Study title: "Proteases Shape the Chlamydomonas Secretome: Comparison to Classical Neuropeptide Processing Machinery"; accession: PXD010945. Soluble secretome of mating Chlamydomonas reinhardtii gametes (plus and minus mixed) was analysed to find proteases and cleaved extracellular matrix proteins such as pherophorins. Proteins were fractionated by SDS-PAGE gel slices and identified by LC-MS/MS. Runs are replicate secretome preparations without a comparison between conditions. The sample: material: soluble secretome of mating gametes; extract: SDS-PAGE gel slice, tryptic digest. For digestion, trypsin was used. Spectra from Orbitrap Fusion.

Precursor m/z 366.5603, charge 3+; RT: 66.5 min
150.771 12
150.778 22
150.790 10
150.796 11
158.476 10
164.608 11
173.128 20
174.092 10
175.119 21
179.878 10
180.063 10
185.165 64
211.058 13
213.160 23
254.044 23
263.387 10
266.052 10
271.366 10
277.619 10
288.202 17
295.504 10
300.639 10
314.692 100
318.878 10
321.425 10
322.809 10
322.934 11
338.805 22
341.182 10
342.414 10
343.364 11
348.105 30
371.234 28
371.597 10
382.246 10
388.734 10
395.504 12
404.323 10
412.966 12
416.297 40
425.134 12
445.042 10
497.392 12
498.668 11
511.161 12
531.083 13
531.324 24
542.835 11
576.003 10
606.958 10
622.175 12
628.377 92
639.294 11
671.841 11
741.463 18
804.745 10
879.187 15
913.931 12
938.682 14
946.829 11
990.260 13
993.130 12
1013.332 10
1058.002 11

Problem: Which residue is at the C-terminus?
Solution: Arginine [R].

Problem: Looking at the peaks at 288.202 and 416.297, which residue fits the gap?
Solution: Measured gap 128.095 versus residue mass 128.095: a match to lysine (K).

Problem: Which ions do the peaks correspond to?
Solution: 314.69 -> y5(2+) | 628.38 -> y5 | 416.30 -> y3 | 371.23 -> y6(2+) | 531.32 -> y4 | 175.12 -> y1 | 741.46 -> y6 | 288.20 -> y2 | 341.18 -> internal PDK

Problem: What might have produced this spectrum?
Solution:
  GSIVLPDKLR - 0.99